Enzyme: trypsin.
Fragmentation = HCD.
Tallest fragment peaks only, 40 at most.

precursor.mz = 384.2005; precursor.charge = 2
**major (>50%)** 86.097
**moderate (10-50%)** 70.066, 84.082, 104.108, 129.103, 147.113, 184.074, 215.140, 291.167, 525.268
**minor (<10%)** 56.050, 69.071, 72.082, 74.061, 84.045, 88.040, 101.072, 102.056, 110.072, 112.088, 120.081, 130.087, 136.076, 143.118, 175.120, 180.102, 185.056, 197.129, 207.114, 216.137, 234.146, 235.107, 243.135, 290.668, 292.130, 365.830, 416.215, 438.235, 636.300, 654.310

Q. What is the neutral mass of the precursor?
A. (m/z − 1.00728) × 2 = 766.386 Da.

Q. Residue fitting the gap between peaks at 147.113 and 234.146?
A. Gap 87.033: serine (S), residue mass 87.032.

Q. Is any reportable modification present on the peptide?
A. No modifications to list.

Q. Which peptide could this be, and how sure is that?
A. IESFGSK
Probability: 99%
Alternatives: nothing close

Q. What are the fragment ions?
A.
84.045: imm(E-H2O)
84.082: imm(K-NH3)
86.097: imm(L/I)
102.056: imm(E)
120.081: imm(F)
129.103: y_1-H2O
130.087: y_1-NH3
147.113: y_1
207.114: internal-SF-CO
215.140: a_2
216.137: y_2-H2O
234.146: y_2
235.107: internal-SF
243.135: b_2
291.167: y_3
292.130: internal-SFG
438.235: y_4
525.268: y_5
636.300: y_6-H2O
654.310: y_6